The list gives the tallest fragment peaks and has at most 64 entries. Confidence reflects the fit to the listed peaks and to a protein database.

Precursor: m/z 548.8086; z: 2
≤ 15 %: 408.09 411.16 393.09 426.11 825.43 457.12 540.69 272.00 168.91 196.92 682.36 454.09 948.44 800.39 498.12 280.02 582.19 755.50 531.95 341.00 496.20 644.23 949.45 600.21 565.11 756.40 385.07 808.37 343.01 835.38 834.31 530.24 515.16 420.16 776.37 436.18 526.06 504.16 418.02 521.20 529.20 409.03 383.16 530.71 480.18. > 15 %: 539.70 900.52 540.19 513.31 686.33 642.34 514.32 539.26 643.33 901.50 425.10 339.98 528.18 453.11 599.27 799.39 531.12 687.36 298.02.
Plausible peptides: {"PVTISAANAPR": "99%"}
Calculated monoisotopic mass: 1095.6037 Da
Share of listed intensity explained: 43%
Bond coverage: 8 of 10
Order not fixed by the main ion series: P1-V2, P10-R11
Interpreted peaks:
272.00 y2 +PR
343.01 y3 +A
457.12 y4 +N
528.18 y5 +A
599.27 y6 +A
686.33 y7 +S
799.39 y8 +I
900.52 y9 +T
298.02 b3 +PVT
411.16 b4 +I
498.12 b5 +S
825.43 b9
280.02 b3-H2O
480.18 b5-H2O
808.37 b9-NH3
383.16 a4
539.70 p-H2O 2+
529.20 y5 13C
600.21 y6 13C
687.36 y7 13C
800.39 y8 13C
901.50 y9 13C

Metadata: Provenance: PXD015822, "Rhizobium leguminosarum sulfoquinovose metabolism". The specimen is from Rhizobium cf. leguminosarum. Cleavage enzyme: trypsin. Fragmentation by CID; spectra measured on LTQ Orbitrap Elite. Fragment m/z values are accurate only to about 0.5.